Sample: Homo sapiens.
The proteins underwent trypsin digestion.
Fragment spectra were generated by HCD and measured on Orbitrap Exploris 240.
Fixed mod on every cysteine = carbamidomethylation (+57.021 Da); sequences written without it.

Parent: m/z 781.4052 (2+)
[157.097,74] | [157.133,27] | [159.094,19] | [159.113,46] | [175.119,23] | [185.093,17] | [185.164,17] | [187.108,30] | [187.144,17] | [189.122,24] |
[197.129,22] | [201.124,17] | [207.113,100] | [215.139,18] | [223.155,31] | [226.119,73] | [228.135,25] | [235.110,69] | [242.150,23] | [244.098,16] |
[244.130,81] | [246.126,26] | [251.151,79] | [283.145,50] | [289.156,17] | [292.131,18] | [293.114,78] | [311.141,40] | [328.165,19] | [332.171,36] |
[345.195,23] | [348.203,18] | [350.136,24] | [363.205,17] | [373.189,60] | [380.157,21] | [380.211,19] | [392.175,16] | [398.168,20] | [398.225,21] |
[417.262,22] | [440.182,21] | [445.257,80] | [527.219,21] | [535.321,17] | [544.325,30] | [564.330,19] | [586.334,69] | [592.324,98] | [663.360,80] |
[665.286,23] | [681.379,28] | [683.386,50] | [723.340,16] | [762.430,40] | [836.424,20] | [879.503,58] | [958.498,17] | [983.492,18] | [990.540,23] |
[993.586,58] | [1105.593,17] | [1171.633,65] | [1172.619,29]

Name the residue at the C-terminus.
The residue is valine (V).

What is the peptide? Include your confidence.
1. GVSFYEVPPHLFAV	0.98

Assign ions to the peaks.
157.097: b2+, 189.122: y2+, 226.119: b3-H2O+, 244.130: b3+, 332.171: int PPH, 348.203: int PHL, 373.189: b4-H2O+, 380.157: int SFY-H2O, 398.168: int SFY, 440.182: int FYE, 445.257: int PPHL, 586.334: y5+, 592.324: int PPHLF, 663.360: int PPHLFA, 665.286: b6-H2O+, 683.386: y6+, 879.503: y8+, 990.540: y9-H2O+, 1171.633: y10+

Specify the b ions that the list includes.
b2 and b3.

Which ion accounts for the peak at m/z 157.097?
At m/z 157.097: b2+, corresponding to the first 2 residues (GV), charge 1+.

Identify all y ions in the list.
y2, y5, y6, y8 and y10.

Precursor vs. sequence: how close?
We calculate m/z 781.4061, so the error is -1.2 ppm.